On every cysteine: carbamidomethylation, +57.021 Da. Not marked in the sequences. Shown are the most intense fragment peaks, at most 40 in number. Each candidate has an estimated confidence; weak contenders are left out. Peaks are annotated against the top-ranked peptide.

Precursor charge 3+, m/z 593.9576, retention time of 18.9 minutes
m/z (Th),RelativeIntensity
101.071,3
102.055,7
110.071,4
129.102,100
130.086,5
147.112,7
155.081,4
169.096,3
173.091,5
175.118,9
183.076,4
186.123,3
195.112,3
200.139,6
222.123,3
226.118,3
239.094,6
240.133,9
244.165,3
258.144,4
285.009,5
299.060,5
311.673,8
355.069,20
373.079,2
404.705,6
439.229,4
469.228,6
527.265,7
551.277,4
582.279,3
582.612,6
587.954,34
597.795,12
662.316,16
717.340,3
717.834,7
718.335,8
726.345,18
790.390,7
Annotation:
* 175.118 = y1 +R
* 311.673 = y4^2+ +RYQ
* 404.705 = y6^2+ +AD
* 469.228 = y7^2+ +E
* 597.795 = y9^2+ +KE
* 662.316 = y10^2+ +E
* 726.345 = y11^2+ +Q
* 790.390 = y12^2+ +K
* 527.265 = y12^3+
* 717.340 = y11-H2O^2+
* 717.834 = y11-NH3^2+
* 183.076 = b2-H2O
* 439.229 = b4-H2O
* 102.055 = a1
* 173.091 = a2
* 587.954 = precursor-H2O^3+
* 101.071 = imm(Q)
* 718.335 = y11-NH3^2+ isotope
Best match: EAKQEKEEADRYQR 99%
Calculated monoisotopic mass: 1778.8547 Da; Error: -2.1 ppm; Matched intensity: 44%; Source protein: Structural maintenance of chromosomes protein 1A (SMC1A, Q14683); Residues: 198-211; Species: Homo sapiens

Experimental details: The analysed material came from Homo sapiens. Recorded for this sample: method: strong cation exchange fractionation; extract: strong cation exchange peptide fraction; fraction: SCX fraction 5. Protease used: trypsin. Fragmentation used: HCD.